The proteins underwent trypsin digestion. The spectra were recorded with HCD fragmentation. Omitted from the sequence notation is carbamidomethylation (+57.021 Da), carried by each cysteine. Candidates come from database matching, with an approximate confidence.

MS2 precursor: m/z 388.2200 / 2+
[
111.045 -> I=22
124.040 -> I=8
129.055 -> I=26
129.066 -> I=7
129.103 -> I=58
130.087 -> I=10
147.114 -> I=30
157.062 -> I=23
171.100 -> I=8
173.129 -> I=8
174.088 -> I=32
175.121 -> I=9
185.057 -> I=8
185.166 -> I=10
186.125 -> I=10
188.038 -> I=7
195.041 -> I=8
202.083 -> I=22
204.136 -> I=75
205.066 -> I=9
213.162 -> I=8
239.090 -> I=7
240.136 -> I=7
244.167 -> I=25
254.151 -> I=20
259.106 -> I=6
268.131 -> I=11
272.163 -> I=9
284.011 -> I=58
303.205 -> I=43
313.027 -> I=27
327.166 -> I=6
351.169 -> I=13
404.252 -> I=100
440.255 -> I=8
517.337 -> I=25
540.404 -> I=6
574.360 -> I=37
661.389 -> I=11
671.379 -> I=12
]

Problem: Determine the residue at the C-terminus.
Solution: K (lysine).

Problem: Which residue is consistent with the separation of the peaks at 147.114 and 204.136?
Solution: Observed 57.022, residue mass 57.021, matched to glycine (G).

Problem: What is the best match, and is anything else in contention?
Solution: NSGITVGK
Probability correct: 99%

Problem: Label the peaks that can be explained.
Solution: 129.103 = y1-18; 130.087 = y1-17; 147.114 = y1; 174.088 = a2; 185.057 = b2-17; 186.125 = y2-18; 202.083 = b2; 204.136 = y2; 254.151 = int GIT-18; 259.106 = b3; 272.163 = int GIT; 303.205 = y3; 404.252 = y4; 517.337 = y5; 574.360 = y6; 661.389 = y7

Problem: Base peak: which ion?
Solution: At m/z 404.252 the ion is y4, which denotes the last 4 residues (TVGK), charge 1+.